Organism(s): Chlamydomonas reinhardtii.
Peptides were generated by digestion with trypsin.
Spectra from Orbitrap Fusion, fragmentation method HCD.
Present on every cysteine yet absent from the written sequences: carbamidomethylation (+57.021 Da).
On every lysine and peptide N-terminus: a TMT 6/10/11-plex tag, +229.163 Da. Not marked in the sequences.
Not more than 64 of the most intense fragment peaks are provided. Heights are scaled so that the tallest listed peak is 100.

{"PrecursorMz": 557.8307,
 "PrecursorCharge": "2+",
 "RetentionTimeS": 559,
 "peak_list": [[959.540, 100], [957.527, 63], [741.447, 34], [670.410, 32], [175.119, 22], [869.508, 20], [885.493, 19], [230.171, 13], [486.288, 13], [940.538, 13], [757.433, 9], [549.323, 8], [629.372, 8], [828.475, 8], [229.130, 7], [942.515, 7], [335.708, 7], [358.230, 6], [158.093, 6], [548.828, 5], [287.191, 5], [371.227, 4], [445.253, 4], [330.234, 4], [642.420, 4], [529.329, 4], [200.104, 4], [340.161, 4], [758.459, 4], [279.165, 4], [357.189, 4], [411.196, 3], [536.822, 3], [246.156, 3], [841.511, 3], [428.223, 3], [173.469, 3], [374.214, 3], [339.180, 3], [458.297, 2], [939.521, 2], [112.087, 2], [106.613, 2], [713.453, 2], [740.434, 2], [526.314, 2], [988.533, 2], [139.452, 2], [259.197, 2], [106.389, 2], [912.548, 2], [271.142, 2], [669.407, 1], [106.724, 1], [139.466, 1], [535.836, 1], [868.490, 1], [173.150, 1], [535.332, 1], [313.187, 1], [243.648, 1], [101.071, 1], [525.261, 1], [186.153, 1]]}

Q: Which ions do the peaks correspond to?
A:
y1: 175.12
y2: 246.16
y3: 374.21
y4: 445.25
y6: 629.37
y7: 757.43
y8: 828.48
b1: 287.19
b2: 358.23
b3: 486.29
b5: 670.41
b6: 741.45
b7: 869.51
b8: 940.54
y1-NH3: 158.09
y2-NH3: 229.13
y3-NH3: 357.19
y4-NH3: 428.22
a1: 259.20
a2: 330.23
a3: 458.30
a6: 713.45
a7: 841.51
a8: 912.55
parent-H2O 2+: 548.83
parent-NH3 2+: 549.32
int(AQ): 200.10
int(AQA): 271.14
int(QAL): 313.19
imm Q: 101.07
imm R-NH3: 112.09
tag ion: 230.17

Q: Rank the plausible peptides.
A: GAQALAQAR
How sure: 99%

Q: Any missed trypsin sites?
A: Count: 0.

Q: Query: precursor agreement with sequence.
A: Theoretical m/z = 557.8301, thus error = +1.0 ppm.

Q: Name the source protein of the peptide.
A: 1,3-beta-glucan synthase (CHLRE_13g574900v5, A0A2K3CZX6), residues 696 to 704.